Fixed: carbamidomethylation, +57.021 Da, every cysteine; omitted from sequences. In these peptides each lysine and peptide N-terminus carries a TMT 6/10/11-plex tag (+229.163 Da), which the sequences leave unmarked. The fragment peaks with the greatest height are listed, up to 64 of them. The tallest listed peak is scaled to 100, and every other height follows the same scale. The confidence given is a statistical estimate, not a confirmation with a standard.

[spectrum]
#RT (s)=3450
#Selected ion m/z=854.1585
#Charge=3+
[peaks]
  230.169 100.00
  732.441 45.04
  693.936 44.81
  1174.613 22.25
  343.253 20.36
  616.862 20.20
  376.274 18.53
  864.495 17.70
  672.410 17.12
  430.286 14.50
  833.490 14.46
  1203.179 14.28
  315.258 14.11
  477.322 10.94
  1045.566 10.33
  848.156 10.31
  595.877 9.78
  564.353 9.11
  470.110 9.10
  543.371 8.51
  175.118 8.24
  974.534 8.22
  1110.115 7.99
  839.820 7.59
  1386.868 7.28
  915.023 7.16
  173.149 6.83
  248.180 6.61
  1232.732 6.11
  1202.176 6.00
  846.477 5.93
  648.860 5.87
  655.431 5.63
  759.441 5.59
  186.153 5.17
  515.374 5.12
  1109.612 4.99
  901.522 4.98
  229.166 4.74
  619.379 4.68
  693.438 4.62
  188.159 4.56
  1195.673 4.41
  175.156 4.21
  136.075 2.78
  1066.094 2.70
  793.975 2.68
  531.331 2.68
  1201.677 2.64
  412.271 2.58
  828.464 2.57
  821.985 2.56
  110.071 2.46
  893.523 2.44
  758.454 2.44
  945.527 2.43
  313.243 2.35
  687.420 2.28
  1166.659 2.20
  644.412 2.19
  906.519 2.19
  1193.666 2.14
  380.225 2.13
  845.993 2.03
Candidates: {"ISLESSQAEPVKTPASTK": "99%"}
Modified residues: only the fixed ones
Elemental formula: C104[13C]12H197N24[15N]3O36
Monoisotopic mass: 2559.4728 Da
Precursor error: -7.5 ppm
Bonds covered: 15 of 17
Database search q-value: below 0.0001
Source protein: Proliferation marker protein Ki-67 (Mki67, E9PVX6)
Observed mass: 2559.454 Da
Explained peaks: 230.169 intact tag; 732.441 y5+; 693.936 y9++; 1174.613 b9+; 343.253 b1+; 376.274 y1+; 864.495 b12++; 672.410 b4+; 430.286 b2+; 833.490 y6+; 315.258 a1+; 477.322 y2+; 1045.566 b8+; 848.156 p-H2O+++; 595.877 y7++; 564.353 y3+; 543.371 b3+; 974.534 b7+; 1110.115 y17++ isotope; 1386.868 y9+; 915.023 b13++; 846.477 b6+; 655.431 internal PVKT; 759.441 b5+; 515.374 a3+; 1109.612 y17++; 901.522 y13++; 1066.094 y16++; 793.975 y11++; 412.271 b2-H2O+; 828.464 b6-H2O+; 758.454 y10++; 644.412 a4+

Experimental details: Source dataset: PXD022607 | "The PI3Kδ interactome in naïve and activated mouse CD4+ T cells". The sample was taken from Mus musculus. Sample conditions: material: CD4+ T cell blasts; extract: streptavidin affinity purification; mixed: p110δ-AviTag vs control pull-down, unstimulated vs TCR-stimulated. The digesting enzyme was trypsin. Note that the data were acquired on Q Exactive Plus with HCD fragmentation.